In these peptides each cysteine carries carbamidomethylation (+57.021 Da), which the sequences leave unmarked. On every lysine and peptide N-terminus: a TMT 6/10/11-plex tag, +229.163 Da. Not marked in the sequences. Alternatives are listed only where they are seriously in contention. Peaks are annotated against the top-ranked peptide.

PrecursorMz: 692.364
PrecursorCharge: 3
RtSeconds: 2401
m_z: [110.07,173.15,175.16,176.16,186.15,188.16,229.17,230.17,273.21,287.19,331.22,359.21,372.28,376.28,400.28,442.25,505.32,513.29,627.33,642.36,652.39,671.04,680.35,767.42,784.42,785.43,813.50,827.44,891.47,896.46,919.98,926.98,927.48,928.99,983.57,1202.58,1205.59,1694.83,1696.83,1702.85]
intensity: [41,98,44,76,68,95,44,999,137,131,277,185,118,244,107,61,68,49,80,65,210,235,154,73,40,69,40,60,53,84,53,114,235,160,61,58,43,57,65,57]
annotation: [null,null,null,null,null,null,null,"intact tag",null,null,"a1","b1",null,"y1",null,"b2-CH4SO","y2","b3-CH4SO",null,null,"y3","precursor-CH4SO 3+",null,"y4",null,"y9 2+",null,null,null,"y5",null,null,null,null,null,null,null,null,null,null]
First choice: EM(ox)ANMKEDFEK [80%] or EMANM(ox)KEDFEK [20%]
The site of the modification is ambiguous.
Source protein: Myosin-4 (Myh4, Q5SX39) | Taxon: Mus musculus | Neutral mass: 2074.070 Da

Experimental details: Source species: Mus musculus. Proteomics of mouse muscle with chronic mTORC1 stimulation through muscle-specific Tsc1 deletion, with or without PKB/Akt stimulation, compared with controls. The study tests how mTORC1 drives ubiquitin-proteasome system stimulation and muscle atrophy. Sample details: material: skeletal muscle. Cleaved with trypsin. These spectra were measured on Q Exactive HF.